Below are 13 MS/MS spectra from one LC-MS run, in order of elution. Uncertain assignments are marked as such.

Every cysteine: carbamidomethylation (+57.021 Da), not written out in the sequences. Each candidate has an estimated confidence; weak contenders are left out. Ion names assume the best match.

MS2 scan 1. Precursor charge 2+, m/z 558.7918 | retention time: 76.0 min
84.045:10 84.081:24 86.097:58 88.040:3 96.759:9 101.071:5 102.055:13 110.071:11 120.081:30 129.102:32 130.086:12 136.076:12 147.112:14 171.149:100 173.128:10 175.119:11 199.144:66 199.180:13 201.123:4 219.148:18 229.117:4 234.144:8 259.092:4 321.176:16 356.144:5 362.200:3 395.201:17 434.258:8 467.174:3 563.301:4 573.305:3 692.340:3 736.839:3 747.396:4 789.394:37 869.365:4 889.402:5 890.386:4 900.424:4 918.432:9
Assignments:
| m/z | ion |
|---|---|
| 147.11 | y1 +K |
| 234.14 | y2 +S |
| 321.18 | y3 +S |
| 434.26 | y4 +I |
| 563.30 | y5 +E |
| 692.34 | y6 +E |
| 789.39 | y7 +P |
| 395.20 | y7++ |
| 918.43 | y8 +E |
| 199.14 | b2 +VV |
| 129.10 | y1-H2O |
| 130.09 | y1-NH3 |
| 900.42 | y8-H2O |
| 171.15 | a2 |
| 173.13 | internal-IS-CO |
| 201.12 | internal-IS |
| 229.12 | internal-VE |
| 259.09 | internal-EE |
| 356.14 | internal-EPE |
| 84.05 | E-H2O immonium |
| 84.08 | K-NH3 immonium |
| 86.10 | L/I immonium |
| 102.06 | E immonium |
Rank 1: VVEPEEISSK
Estimated probability: 0.99
Monoisotopic mass: 1115.5710 Da
Bonds covered: 8 of 9
Measured neutral mass: 1115.569 Da

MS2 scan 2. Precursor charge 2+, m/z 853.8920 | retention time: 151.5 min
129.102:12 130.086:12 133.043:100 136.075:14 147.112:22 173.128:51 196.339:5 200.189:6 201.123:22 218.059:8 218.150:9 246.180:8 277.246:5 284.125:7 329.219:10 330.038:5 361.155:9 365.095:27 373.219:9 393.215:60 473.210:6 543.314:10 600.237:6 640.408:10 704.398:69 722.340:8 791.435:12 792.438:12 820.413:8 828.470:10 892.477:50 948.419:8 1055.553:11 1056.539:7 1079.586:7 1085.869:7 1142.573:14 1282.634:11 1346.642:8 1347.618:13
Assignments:
| m/z | ion |
|---|---|
| 147.11 | y1 +K |
| 246.18 | y2 +V |
| 393.22 | y3 +M(ox) |
| 704.40 | y6 +PTI |
| 791.44 | y7 +S |
| 892.48 | y8 +T |
| 1055.55 | y9 +Y |
| 1142.57 | y10 +S |
| 1346.64 | y12 +GM(ox) |
| 201.12 | b2 +SL |
| 361.16 | b3 +C |
| 129.10 | y1-H2O |
| 130.09 | y1-NH3 |
| 329.22 | y3-CH4SO |
| 1282.63 | y12-CH4SO |
| 173.13 | a2 |
| 218.06 | internal-CG |
| 365.10 | internal-CGM(ox) |
| 133.04 | C(cam) immonium |
| 136.08 | Y immonium |
Rank 1: SLCGM(ox)SYTSPTIM(ox)VK
Estimated probability: 0.99
Monoisotopic mass: 1705.7725 Da
Bonds covered: 10 of 14
Measured neutral mass: 1705.769 Da

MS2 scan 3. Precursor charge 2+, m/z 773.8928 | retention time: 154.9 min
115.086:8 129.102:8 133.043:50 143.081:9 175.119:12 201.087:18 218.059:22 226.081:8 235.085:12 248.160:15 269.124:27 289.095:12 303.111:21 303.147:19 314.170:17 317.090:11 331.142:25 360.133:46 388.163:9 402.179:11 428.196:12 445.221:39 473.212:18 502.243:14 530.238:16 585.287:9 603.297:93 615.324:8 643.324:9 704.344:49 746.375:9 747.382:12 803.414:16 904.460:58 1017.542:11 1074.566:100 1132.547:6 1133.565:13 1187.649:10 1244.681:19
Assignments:
| m/z | ion |
|---|---|
| 248.16 | y2 +TK |
| 603.30 | y5 +PEE |
| 704.34 | y6 +T |
| 803.41 | y7 +V |
| 904.46 | y8 +T |
| 1017.54 | y9 +I |
| 1074.57 | y10 +G |
| 1187.65 | y11 +I |
| 1244.68 | y12 +G |
| 143.08 | b2 +AA |
| 303.11 | b3 +C |
| 360.13 | b4 +G |
| 473.21 | b5 +I |
| 530.24 | b6 +G |
| 643.32 | b7 +I |
| 129.10 | y1-H2O |
| 585.29 | y5-H2O |
| 115.09 | a2 |
| 445.22 | a5 |
| 502.24 | a6 |
| 615.32 | a7 |
| 218.06 | internal-CG |
| 289.10 | internal-ACG |
| 331.14 | internal-CGI |
| 388.16 | internal-CGIG |
| 402.18 | internal-ACGI |
| 133.04 | C(cam) immonium |
Rank 1: AACGIGITVTPEETK
Estimated probability: 0.99
Monoisotopic mass: 1545.7709 Da
Bonds covered: 10 of 14
Measured neutral mass: 1545.771 Da

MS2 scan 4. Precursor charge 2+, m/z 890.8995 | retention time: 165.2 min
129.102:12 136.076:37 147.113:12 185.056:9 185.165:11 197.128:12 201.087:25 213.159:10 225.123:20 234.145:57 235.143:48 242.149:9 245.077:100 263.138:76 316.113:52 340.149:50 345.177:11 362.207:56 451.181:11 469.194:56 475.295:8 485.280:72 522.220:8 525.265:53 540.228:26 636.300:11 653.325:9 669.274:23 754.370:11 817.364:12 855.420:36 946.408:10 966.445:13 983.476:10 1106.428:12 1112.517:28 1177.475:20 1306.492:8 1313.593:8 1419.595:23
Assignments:
| m/z | ion |
|---|---|
| 485.28 | y4 |
| 817.36 | y7 +GCD |
| 946.41 | y8 +E |
| 1106.43 | y9 +C |
| 1177.48 | y10 +A |
| 1306.49 | y11 +E |
| 1419.60 | y12 +L |
| 263.14 | b2 +YV |
| 362.21 | b3 +V |
| 475.30 | b4 +L |
| 235.14 | a2 |
| 136.08 | Y immonium |
Rank 1: YVVLEACEGCDPVNR
Estimated probability: 0.99
Monoisotopic mass: 1779.7920 Da
Bonds covered: 8 of 14
Measured neutral mass: 1779.784 Da

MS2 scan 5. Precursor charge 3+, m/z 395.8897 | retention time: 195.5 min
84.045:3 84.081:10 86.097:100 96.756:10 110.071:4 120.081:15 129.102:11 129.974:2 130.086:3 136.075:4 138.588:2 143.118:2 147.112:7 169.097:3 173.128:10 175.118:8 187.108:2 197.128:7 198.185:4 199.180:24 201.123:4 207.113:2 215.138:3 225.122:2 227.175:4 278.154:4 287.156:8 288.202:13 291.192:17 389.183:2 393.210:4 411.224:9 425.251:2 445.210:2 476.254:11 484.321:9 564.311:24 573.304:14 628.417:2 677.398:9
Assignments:
| m/z | ion |
|---|---|
| 147.11 | y1 +K |
| 278.15 | y2 +M |
| 476.25 | y4 +PT |
| 573.30 | y5 +P |
| 287.16 | y5++ |
| 129.10 | y1-H2O |
| 130.09 | y1-NH3 |
| 225.12 | b2-H2O |
| 411.22 | b4-H2O |
| 215.14 | a2 |
| 169.10 | internal-AP |
| 173.13 | internal-SL-CO |
| 187.11 | internal-VS |
| 201.12 | internal-SL |
| 84.05 | E-H2O immonium |
| 84.08 | K-NH3 immonium |
| 86.10 | L/I immonium |
Rank 1: EIVSLAPPTMK
Estimated probability: 0.90
Monoisotopic mass: 1184.6475 Da
Bonds covered: 4 of 10
Measured neutral mass: 1184.647 Da

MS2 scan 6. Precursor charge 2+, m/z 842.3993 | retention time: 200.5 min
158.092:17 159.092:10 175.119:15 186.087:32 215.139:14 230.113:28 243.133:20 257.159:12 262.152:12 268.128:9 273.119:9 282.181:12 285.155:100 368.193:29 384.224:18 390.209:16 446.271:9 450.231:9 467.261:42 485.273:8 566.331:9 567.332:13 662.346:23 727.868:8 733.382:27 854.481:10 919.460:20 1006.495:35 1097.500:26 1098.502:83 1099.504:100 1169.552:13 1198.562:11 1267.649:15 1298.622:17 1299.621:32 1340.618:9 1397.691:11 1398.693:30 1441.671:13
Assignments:
| m/z | ion |
|---|---|
| 175.12 | y1 +R |
| 262.15 | y2 +S |
| 446.27 | y4 +AI |
| 662.35 | y6 +SE |
| 733.38 | y7 +A |
| 919.46 | y8 +W |
| 1006.50 | y9 +S |
| 1169.55 | y10 +Y |
| 1340.62 | y12 +GN |
| 1441.67 | y13 +T |
| 243.13 | b2 +LE |
| 158.09 | y1-NH3 |
| 215.14 | a2 |
| 273.12 | internal-TGN |
| 159.09 | W immonium |
Rank 1: LETGNYSWASEAISR
Estimated probability: 0.99
Monoisotopic mass: 1682.7900 Da
Bonds covered: 10 of 14
Measured neutral mass: 1682.784 Da

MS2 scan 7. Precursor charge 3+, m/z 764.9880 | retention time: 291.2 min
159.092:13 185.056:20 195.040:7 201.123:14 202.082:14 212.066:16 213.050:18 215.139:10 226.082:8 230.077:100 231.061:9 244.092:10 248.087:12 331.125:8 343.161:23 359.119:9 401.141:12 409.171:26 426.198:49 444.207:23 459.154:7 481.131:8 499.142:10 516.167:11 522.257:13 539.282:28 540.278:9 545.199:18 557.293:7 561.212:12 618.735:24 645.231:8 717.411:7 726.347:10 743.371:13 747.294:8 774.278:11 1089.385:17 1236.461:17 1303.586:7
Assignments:
| m/z | ion |
|---|---|
| 248.09 | y2 +DN |
| 230.08 | b2 +DN |
| 343.16 | b3 +L |
| 444.21 | b4 +T |
| 557.29 | b5 +L |
| 743.37 | b6 +W |
| 1303.59 | b11 |
| 231.06 | y2-NH3 |
| 516.17 | y5-NH3 |
| 212.07 | b2-H2O |
| 213.05 | b2-NH3 |
| 426.20 | b4-H2O |
| 539.28 | b5-H2O |
| 726.35 | b6-NH3 |
| 202.08 | a2 |
| 215.14 | internal-LT |
| 226.08 | internal-NE-H2O |
| 244.09 | internal-NE |
| 331.13 | internal-TDN |
| 359.12 | internal-DNE |
| 401.14 | internal-NDGN |
| 159.09 | W immonium |
Rank 1: DNLTLWTTDNEVENDGNNDN
Estimated probability: 0.90
Monoisotopic mass: 2291.9414 Da
Bonds covered: 7 of 19
Measured neutral mass: 2291.942 Da

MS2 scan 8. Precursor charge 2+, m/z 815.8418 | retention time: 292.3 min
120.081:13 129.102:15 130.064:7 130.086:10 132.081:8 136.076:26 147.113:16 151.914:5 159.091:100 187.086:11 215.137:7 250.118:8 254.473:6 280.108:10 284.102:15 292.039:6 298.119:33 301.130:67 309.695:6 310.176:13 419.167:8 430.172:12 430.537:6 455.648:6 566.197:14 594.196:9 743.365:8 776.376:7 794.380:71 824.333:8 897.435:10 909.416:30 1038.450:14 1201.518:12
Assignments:
| m/z | ion |
|---|---|
| 147.11 | y1 +K |
| 310.18 | y2 +Y |
| 794.38 | y6 |
| 909.42 | y7 +D |
| 1038.45 | y8 +E |
| 1201.52 | y9 +Y |
| 430.17 | b3 +(ac)-SWN |
| 129.10 | y1-H2O |
| 130.09 | y1-NH3 |
| 776.38 | y6-H2O |
| 298.12 | b2-H2O |
| 301.13 | internal-WN |
| 136.08 | Y immonium |
| 159.09 | W immonium |
Rank 1: (ac)-SWNYEDPNSWYK
Estimated probability: 0.99
Monoisotopic mass: 1629.6736 Da
Bonds covered: 6 of 11
Measured neutral mass: 1629.669 Da

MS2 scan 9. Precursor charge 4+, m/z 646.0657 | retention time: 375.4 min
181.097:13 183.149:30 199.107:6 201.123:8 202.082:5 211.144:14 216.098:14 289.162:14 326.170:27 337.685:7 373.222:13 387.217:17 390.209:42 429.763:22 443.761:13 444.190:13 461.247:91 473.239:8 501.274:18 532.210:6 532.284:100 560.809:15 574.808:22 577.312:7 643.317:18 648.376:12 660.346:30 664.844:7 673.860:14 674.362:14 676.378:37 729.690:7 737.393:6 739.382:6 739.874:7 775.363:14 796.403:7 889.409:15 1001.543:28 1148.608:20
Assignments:
| m/z | ion |
|---|---|
| 289.16 | y2 +NR |
| 390.21 | y3 +T |
| 461.25 | y4 +A |
| 532.28 | y5 +A |
| 660.35 | y6 +Q |
| 775.36 | y7 +D |
| 889.41 | y8 +N |
| 577.31 | b4 |
| 676.38 | b5 +V |
| 387.22 | b6++ +P |
| 443.76 | b7++ +I |
| 1001.54 | b8 +D |
| 501.27 | b8++ |
| 1148.61 | b9 +F |
| 574.81 | b9++ |
| 673.86 | b11++ +PT |
| 739.38 | b12++ +M |
| 796.40 | b13++ +N |
| 643.32 | y6-NH3 |
| 181.10 | internal-PT-H2O |
| 183.15 | internal-PI-CO |
| 199.11 | internal-PT |
| 211.14 | internal-PI |
| 216.10 | internal-NT |
| 326.17 | internal-EVP |
| 444.19 | internal-PTMN |
| 473.24 | internal-PIDF |
| 674.36 | b11++ M+1 |
Rank 1: KRYEVPIDFPTMNTNDQAATNR
Estimated probability: 0.99
Monoisotopic mass: 2580.2391 Da
Bonds covered: 16 of 21
Measured neutral mass: 2580.234 Da

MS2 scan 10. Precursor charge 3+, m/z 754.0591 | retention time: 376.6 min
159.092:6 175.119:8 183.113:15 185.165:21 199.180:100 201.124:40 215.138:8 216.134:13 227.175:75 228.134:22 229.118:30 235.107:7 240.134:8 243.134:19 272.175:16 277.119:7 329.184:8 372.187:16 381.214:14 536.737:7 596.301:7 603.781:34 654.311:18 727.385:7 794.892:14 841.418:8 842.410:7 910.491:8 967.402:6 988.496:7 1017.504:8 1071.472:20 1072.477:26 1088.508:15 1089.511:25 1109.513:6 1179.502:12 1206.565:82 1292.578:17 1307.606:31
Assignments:
| m/z | ion |
|---|---|
| 1109.51 | y10 |
| 1206.57 | y11 +P |
| 603.78 | y11++ |
| 1307.61 | y12 +T |
| 654.31 | y12++ |
| 1017.50 | y19++ |
| 227.18 | b2 +IL |
| 199.18 | a2 |
| 215.14 | internal-IT |
| 228.13 | internal-LN |
| 243.13 | internal-LE |
| 277.12 | internal-FE |
| 329.18 | internal-NIT |
| 372.19 | internal-SGLN |
Rank 1: ILLESGLNITPADDFEDAAKK
Estimated probability: 0.60
Measured neutral mass: 2259.155 Da

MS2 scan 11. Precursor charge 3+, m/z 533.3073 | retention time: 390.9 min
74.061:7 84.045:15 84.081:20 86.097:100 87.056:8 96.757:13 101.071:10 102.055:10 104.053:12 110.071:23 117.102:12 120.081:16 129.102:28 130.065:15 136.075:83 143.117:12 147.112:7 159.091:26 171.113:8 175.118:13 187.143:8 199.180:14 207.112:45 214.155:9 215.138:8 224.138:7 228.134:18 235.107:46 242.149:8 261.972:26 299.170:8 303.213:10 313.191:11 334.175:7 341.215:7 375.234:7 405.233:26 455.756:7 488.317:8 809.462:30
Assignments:
| m/z | ion |
|---|---|
| 175.12 | y1 +R |
| 375.23 | y3 +LS |
| 488.32 | y4 +L |
| 313.19 | y5++ +H |
| 809.46 | y7 +PS |
| 405.23 | y7++ |
| 455.76 | y8++ +T |
| 235.11 | b2 +YA |
| 334.18 | b3 +V |
| 207.11 | a2 |
| 143.12 | internal-AV-CO |
| 171.11 | internal-AV |
| 187.14 | internal-LT-CO |
| 214.16 | internal-QL-CO |
| 215.14 | internal-LT |
| 228.13 | internal-VQ |
| 242.15 | internal-QL |
| 299.17 | internal-AVQ |
| 341.22 | internal-VQL |
| 74.06 | T immonium |
| 84.05 | Q-NH3 immonium |
| 86.10 | L/I immonium |
| 101.07 | Q immonium |
| 110.07 | H immonium |
| 136.08 | Y immonium |
Rank 1: YAVQLLTPSHLLSR
Estimated probability: 0.99
Monoisotopic mass: 1596.8988 Da
Bonds covered: 8 of 13
Measured neutral mass: 1596.900 Da

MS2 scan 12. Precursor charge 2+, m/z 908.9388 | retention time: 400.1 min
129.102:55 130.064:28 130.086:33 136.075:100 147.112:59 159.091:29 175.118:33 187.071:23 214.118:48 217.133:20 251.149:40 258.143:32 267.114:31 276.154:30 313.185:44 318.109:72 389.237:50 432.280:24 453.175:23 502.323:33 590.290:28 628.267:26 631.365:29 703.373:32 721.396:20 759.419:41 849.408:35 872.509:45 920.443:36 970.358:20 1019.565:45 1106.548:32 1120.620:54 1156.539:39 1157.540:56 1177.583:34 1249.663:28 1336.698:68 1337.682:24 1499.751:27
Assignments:
| m/z | ion |
|---|---|
| 147.11 | y1 +K |
| 276.15 | y2 +E |
| 389.24 | y3 +I |
| 502.32 | y4 +I |
| 631.37 | y5 +E |
| 759.42 | y6 +Q |
| 872.51 | y7 +I |
| 1019.57 | y8 +F |
| 1120.62 | y9 +T |
| 1249.66 | y10 +E |
| 1336.70 | y11 +S |
| 1499.75 | y12 +Y |
| 187.07 | b2 +AD |
| 318.11 | b3 +M |
| 129.10 | y1-H2O |
| 130.09 | y1-NH3 |
| 258.14 | y2-H2O |
| 136.08 | Y immonium |
Rank 1: ADMYSETFIQEIIEK
Estimated probability: 0.99
Monoisotopic mass: 1815.8601 Da
Bonds covered: 13 of 14
Measured neutral mass: 1815.863 Da

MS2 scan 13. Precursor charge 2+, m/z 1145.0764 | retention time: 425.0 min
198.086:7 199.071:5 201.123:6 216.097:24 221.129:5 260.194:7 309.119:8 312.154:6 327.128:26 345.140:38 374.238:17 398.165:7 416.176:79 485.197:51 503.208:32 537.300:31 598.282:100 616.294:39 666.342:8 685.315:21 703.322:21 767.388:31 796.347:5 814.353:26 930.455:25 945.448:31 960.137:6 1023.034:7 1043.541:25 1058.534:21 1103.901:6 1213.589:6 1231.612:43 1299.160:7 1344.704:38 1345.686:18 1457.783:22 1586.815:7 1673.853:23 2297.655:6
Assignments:
| m/z | ion |
|---|---|
| 260.19 | y2 +LK |
| 374.24 | y3 +N |
| 537.30 | y4 +Y |
| 666.34 | y5 +E |
| 767.39 | y6 +T |
| 930.46 | y7 +Y |
| 1043.54 | y8 +L |
| 1231.61 | y10 +ST |
| 1344.70 | y11 +L |
| 1457.78 | y12 +I |
| 1586.82 | y13 +E |
| 1673.85 | y14 +S |
| 345.14 | b3 +(ac)-SSQ |
| 416.18 | b4 +A |
| 503.21 | b5 +S |
| 616.29 | b6 +L |
| 703.32 | b7 +S |
| 945.45 | b9 +EI |
| 1058.53 | b10 +L |
| 1213.59 | y10-H2O |
| 199.07 | b2-H2O |
| 327.13 | b3-H2O |
| 398.17 | b4-H2O |
| 485.20 | b5-H2O |
| 598.28 | b6-H2O |
| 685.32 | b7-H2O |
| 814.35 | b8-H2O |
| 198.09 | internal-SQ-H2O |
| 201.12 | internal-SL |
| 216.10 | internal-SQ |
Rank 1: (ac)-SSQASLSEILSTLYTEYNLK
Estimated probability: 0.99
Monoisotopic mass: 2288.1424 Da
Bonds covered: 15 of 19
Measured neutral mass: 2288.138 Da

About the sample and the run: The biological material was derived from Trichoplax sp. H2. The protease here was trypsin. Instrument: Q Exactive, HCD.